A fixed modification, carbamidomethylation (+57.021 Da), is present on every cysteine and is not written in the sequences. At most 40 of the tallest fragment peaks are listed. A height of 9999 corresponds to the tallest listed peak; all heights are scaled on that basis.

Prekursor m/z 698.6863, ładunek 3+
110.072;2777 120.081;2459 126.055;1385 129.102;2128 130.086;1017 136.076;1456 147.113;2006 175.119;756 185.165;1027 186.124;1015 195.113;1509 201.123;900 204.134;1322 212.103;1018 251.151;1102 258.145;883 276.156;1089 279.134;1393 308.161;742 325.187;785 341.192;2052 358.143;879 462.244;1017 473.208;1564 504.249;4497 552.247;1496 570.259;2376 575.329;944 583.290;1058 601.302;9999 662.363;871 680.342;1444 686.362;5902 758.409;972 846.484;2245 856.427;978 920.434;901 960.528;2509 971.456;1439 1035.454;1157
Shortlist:
1. NPLHLSLANVDSM[Oxidation]PTFHGK - very strong
Mods: oxidation on M13; Chemical formula: C92H144N26O28S; Precursor error: +0.3 ppm; Share of listed intensity explained: 52%; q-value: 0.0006; Measured neutral mass: 2093.037 Da; Order taken from the database: N1-P2, L7-A8, S12-M13, P14-F16
Peak identities:
110.072;2777(imm H) 120.081;2459(imm F) 126.055;1385(unassigned) 129.102;2128(y1-18) 130.086;1017(y1-17) 136.076;1456(unassigned) 147.113;2006(y1) 175.119;756(unassigned) 185.165;1027(unassigned) 186.124;1015(y2-18) 195.113;1509(unassigned) 201.123;900(internal LS) 204.134;1322(y2) 212.103;1018(b2) 251.151;1102(internal LH) 258.145;883(unassigned) 276.156;1089(unassigned) 279.134;1393(unassigned) 308.161;742(b3-17) 325.187;785(b3) 341.192;2052(y3) 358.143;879(unassigned) 462.244;1017(b4) 473.208;1564(unassigned) 504.249;4497(unassigned) 552.247;1496(unassigned) 570.259;2376(unassigned) 575.329;944(b5) 583.290;1058(unassigned) 601.302;9999(unassigned) 662.363;871(b6) 680.342;1444(unassigned) 686.362;5902(y6) 758.409;972(unassigned) 846.484;2245(b8) 856.427;978(y8-64) 920.434;901(y8) 960.528;2509(b9) 971.456;1439(y9-64) 1035.454;1157(y9)

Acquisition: The study's record names Spodoptera frugiperda and Trichoplusia ni. Sample details: strain: Sf21; material: cells; extract: tryptic peptides, high pH reversed-phase prefractionated; method: MaxQuant Andromeda peak list, HCD FTMS. enzyme=trypsin. Fragments with a clear isotope pattern were recalculated as singly charged ions.